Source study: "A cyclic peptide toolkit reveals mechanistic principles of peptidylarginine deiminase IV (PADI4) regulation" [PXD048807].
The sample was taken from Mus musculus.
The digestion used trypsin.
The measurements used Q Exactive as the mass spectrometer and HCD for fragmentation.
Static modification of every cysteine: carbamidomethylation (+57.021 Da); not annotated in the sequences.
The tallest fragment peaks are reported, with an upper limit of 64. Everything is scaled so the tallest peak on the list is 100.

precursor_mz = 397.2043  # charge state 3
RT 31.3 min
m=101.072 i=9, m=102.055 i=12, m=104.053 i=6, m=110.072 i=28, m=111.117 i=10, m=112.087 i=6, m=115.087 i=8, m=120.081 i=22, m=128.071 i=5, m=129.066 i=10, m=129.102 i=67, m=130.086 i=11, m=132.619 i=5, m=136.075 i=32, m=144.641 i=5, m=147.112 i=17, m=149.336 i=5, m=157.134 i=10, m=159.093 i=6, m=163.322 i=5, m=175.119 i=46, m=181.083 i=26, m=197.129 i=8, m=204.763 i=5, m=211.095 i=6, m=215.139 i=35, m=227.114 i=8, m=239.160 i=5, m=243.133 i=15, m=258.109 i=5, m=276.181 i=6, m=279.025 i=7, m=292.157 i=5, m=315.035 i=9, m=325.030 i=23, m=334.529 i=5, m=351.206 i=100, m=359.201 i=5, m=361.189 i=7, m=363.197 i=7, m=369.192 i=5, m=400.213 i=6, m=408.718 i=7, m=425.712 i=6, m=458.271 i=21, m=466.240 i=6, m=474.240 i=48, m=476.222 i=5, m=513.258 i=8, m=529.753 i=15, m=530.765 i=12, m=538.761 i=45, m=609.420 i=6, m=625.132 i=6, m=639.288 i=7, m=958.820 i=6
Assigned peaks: 102.055: imm E | 104.053: imm M | 112.087: imm R-NH3 | 175.119: y1 | 197.129: PV internal | 215.139: a2 | 243.133: b2 | 351.206: y6^2 | 408.718: y7^2 | 458.271: y4 | 474.240: y8^2 | 529.753: y9-H2O^2 | 538.761: y9^2
Proposed peptide: LEMDSRPVSR
Match probability: 99%
Mods: none; Chemical formula: C48H84N16O17S; Monoisotopic mass: 1188.5921 Da; Precursor error: -0.9 ppm; Bond coverage: 6 of 9; Taxon: Mus musculus; Measured neutral mass: 1188.591 Da; Order not shown by the fragments: S5-R6, P7-S9